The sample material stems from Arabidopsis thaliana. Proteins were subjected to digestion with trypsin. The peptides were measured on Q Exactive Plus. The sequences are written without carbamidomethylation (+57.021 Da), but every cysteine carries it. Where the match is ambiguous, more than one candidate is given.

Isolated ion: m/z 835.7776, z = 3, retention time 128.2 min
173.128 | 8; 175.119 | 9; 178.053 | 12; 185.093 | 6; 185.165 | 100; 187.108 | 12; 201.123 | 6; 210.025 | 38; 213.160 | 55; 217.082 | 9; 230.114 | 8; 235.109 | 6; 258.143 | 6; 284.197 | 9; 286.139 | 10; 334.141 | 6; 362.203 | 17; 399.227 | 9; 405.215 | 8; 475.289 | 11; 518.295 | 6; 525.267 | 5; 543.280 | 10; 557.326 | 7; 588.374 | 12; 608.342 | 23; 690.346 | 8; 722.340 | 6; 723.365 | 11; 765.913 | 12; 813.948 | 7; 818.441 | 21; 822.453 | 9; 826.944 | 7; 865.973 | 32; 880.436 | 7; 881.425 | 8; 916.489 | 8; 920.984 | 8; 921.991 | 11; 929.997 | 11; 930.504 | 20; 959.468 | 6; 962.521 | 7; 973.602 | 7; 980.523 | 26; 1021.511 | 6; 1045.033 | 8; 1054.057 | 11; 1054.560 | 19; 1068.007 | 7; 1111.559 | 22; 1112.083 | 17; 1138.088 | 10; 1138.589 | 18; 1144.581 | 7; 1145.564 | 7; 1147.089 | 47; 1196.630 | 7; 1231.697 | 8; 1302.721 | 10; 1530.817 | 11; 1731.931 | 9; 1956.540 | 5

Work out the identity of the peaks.
- 362.203: y3 +SQK
- 475.289: y4 +L
- 588.374: y5 +L
- 973.602: y8 +EKK
- 1231.697: y10 +EE
- 1302.721: y11 +A
- 1530.817: y13 +NN
- 765.913: y13²⁺
- 822.453: y14²⁺ +L
- 865.973: y15²⁺ +S
- 929.997: y16²⁺ +Q
- 980.523: y17²⁺ +T
- 1054.057: y18²⁺ +F
- 1111.559: y19²⁺ +D
- 1147.089: y20²⁺ +A
- 1196.630: y21²⁺ +V
- 213.160: b2 +LV
- 284.197: b3 +A
- 399.227: b4 +D
- 959.468: b17²⁺
- 258.143: y2-NH3
- 813.948: y14-NH3²⁺
- 920.984: y16-H2O²⁺
- 1138.088: y20-H2O²⁺
- 1138.589: y20-NH3²⁺
- 185.165: a2
- 173.128: int. SL-CO
- 201.123: int. SL
- 230.114: int. TQ
- 286.139: int. VAD
- 334.141: int. ADF
- 930.504: y16²⁺ iso1
- 1054.560: y18²⁺ iso1

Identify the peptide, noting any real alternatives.
LVADFTQSLNNAEEEKKLLSQK - very strong, 99%

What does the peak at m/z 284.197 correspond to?
m/z: 284.197 | Ion: b3 | Description: the first 3 residues (LVA), charge 1+

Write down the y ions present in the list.
y3, y4, y5, y8, y10, y11, y13, y14, y15, y16, y17, y18, y19, y20 and y21.